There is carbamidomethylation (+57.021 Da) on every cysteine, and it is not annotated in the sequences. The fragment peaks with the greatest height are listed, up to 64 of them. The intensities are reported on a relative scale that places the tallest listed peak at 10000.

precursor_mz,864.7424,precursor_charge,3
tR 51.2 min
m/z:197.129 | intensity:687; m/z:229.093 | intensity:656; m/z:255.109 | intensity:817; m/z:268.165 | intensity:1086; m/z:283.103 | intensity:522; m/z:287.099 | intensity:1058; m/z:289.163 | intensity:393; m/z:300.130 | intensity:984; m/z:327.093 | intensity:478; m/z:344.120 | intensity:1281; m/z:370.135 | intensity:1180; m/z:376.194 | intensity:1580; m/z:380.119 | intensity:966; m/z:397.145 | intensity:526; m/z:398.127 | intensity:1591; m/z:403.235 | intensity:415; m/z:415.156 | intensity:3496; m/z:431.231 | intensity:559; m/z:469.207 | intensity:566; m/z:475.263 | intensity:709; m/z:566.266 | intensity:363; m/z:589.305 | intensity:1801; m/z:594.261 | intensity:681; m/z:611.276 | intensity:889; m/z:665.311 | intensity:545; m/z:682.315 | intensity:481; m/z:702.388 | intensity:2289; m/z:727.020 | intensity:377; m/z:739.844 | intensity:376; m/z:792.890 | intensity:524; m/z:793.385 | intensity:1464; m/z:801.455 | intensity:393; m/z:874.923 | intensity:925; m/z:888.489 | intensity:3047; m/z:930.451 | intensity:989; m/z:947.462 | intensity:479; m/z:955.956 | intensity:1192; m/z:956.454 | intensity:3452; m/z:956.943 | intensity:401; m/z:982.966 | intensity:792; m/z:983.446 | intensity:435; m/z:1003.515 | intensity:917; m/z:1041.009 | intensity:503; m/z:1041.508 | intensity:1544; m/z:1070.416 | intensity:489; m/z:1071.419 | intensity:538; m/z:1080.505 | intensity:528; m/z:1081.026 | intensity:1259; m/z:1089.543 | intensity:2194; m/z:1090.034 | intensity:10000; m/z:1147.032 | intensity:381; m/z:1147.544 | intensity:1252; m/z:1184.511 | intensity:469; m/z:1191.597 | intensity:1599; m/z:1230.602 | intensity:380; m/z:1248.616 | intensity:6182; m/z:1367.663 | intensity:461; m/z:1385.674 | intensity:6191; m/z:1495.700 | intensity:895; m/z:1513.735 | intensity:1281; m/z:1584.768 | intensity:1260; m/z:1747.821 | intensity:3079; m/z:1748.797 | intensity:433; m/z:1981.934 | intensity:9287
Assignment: AGGNDPVAYYAQHGTSDSVLNVSGGR (high, 99%)
Modified residues: none
Calculated mass: 2591.2001 Da
Mass error: +2.0 ppm
Backbone bonds with an ion: 19 of 25
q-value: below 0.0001
Protein: feruloyl esterase (SMACR_04544, A0A8S8ZPB0)
Protein positions: 190-215
Neutral mass: 2591.205 Da
Identified fragments: 197.129 [internal-PV] | 229.093 [internal-GGN] | 268.165 [internal-PVA] | 283.103 [b4-NH3] | 287.099 [internal-GND] | 289.163 [y3] | 300.130 [b4] | 344.120 [internal-GGND] | 376.194 [y4] | 397.145 [b5-H2O] | 398.127 [b5-NH3] | 415.156 [b5] | 431.231 [internal-PVAY] | 469.207 [internal-AYYA] | 475.263 [y5] | 589.305 [y6] | 611.276 [b7] | 682.315 [b8] | 702.388 [y7] | 792.890 [y16++] | 801.455 [y8] | 888.489 [y9] | 955.956 [y18++] | 982.966 [y19-NH3++] | 1003.515 [y10] | 1041.009 [y20++] | 1081.026 [y21-NH3++] | 1191.597 [y12] | 1230.602 [y13-H2O] | 1248.616 [y13] | 1367.663 [y14-H2O] | 1385.674 [y14] | 1513.735 [y15] | 1584.768 [y16] | 1747.821 [y17] | 1981.934 [y19]

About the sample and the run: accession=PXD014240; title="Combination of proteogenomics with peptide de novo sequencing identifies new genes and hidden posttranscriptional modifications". The sample was prepared from Sordaria macrospora. The sample was digested using trypsin.